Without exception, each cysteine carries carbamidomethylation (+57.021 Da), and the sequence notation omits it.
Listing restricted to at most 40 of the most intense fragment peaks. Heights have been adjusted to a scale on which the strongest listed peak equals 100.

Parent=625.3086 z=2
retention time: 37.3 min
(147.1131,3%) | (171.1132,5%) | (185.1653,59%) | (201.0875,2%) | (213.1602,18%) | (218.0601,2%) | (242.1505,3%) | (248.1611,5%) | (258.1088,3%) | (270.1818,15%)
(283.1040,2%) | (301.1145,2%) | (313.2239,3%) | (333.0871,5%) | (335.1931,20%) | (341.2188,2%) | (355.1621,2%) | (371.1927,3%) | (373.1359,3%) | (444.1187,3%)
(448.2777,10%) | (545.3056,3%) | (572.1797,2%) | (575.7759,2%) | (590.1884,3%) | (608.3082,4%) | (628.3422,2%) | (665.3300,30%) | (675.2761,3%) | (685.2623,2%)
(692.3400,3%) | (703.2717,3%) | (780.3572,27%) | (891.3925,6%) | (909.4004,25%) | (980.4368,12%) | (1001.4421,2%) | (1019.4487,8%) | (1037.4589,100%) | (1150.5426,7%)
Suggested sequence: VLGAEDGCISTK
Posterior probability: 99%
Other contenders: -
Precursor mass error: +0.5 ppm
Explained intensity: 92%
Backbone bonds with an ion: 11 of 11
Measured neutral mass: 1248.603 Da
Peptide ends: one end was not made by the enzyme
Order not fixed by the main ion series: none
Fragment ions: [(147.1131, "y_1"), (171.1132, "LG internal"), (185.1653, "a_2"), (201.0875, "AE internal"), (213.1602, "b_2"), (218.0601, "GC internal"), (242.1505, "LGA internal"), (248.1611, "y_2"), (258.1088, "GAE internal"), (270.1818, "b_3"), (313.2239, "a_4"), (333.0871, "DGC internal"), (335.1931, "y_3"), (341.2188, "b_4"), (371.1927, "LGAE internal"), (373.1359, "GAED internal"), (448.2777, "y_4"), (575.7759, "y_11++"), (608.3082, "y_5"), (665.3300, "y_6"), (780.3572, "y_7"), (891.3925, "y_8-H2O"), (909.4004, "y_8"), (980.4368, "y_9"), (1019.4487, "y_10-H2O"), (1037.4589, "y_10"), (1150.5426, "y_11")]

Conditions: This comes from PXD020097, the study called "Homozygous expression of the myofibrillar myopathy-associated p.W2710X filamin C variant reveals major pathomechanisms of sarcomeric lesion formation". The sample originates from Mus musculus. Sample conditions: material: soleus muscle fiber sarcoplasm, laser-microdissected; extract: tryptic digest. Proteolysis was carried out with trypsin. The spectra were recorded on Q Exactive.